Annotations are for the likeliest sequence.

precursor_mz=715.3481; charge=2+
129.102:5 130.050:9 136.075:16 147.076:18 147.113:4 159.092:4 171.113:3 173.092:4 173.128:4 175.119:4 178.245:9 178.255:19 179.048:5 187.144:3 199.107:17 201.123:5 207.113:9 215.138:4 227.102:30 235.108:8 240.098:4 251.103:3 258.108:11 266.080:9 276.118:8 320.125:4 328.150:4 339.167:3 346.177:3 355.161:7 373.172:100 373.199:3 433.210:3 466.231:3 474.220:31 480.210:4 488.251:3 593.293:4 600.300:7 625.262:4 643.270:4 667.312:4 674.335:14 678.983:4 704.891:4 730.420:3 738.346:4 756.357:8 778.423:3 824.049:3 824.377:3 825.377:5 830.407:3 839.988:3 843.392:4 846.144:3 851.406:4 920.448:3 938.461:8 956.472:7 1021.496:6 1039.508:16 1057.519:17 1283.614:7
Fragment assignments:
mz,ion
147.076,y1
276.118,y2
373.172,y3
474.220,y4
674.335,y6
235.108,b2
480.210,b5
643.270,b6
756.357,b7
843.392,b8
956.472,b9
1057.519,b10
1283.614,b12
130.050,y1-NH3
258.108,y2-H2O
355.161,y3-H2O
625.262,b6-H2O
738.346,b7-H2O
825.377,b8-H2O
938.461,b9-H2O
1039.508,b10-H2O
207.113,a2
171.113,int TP-CO
173.128,int LS-CO
187.144,int LT-CO
199.107,int TP
201.123,int LS
215.138,int LT
227.102,int PE
251.103,int SY
328.150,int TPE
136.075,immonium Y
Peptide matches: {"YAASSYLSLTPEQ": "confident"}
Modifications: none
Precursor mass error: +3.1 ppm
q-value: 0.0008
Neutral mass: 1428.682 Da
Peptide ends: one end was not made by the enzyme
Order not fixed by the main ion series: Y1-A2, A3-S5

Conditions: Taxon: Homo sapiens. Digestion was done with trypsin. Recorded with HCD fragmentation (instrument: Orbitrap Fusion Lumos).